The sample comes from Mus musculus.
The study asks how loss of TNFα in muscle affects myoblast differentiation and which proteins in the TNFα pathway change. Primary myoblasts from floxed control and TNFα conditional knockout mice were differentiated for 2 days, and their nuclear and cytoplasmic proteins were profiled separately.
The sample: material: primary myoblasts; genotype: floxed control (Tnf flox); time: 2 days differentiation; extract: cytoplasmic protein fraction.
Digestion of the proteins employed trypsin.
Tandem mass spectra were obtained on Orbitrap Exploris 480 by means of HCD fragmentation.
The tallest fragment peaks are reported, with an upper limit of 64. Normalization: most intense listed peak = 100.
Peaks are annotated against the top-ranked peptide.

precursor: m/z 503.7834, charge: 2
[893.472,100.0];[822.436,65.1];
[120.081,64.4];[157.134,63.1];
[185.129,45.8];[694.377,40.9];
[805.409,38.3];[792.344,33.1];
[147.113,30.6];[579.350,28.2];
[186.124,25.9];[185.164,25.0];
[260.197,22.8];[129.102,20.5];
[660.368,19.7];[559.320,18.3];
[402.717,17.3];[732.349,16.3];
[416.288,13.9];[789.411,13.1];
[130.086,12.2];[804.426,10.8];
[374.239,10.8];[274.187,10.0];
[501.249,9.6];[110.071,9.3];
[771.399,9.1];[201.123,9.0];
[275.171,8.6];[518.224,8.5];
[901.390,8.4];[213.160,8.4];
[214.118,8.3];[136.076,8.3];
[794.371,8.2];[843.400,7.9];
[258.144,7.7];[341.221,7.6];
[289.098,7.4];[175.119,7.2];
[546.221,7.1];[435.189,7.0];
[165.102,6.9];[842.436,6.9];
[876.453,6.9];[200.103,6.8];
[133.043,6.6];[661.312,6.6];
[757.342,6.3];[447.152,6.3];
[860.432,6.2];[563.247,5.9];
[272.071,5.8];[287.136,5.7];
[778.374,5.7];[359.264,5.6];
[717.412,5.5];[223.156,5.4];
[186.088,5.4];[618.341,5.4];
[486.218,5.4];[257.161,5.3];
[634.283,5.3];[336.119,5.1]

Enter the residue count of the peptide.
9 residues.

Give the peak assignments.
147.113: y1 | 260.197: y2 | 359.264: y3 | 416.288: y4 | 579.350: y5 | 694.377: y6 | 822.436: y7 | 893.472: y8 | 185.129: b2 | 129.102: y1-H2O | 130.086: y1-NH3 | 804.426: y7-H2O | 805.409: y7-NH3 | 402.717: y7-H2O²⁺ | 876.453: y8-NH3 | 842.436: b8-H2O | 157.134: a2 | 185.164: internal VL-CO | 200.103: internal AQ | 213.160: internal VL | 336.119: internal DYG | 435.189: internal DYGV | 136.076: imm(Y)

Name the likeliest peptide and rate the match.
IAQDYGVLK, 99%

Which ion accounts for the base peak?
Assignment for m/z 893.472: y8, i.e. the last 8 residues (AQDYGVLK), charge 1+.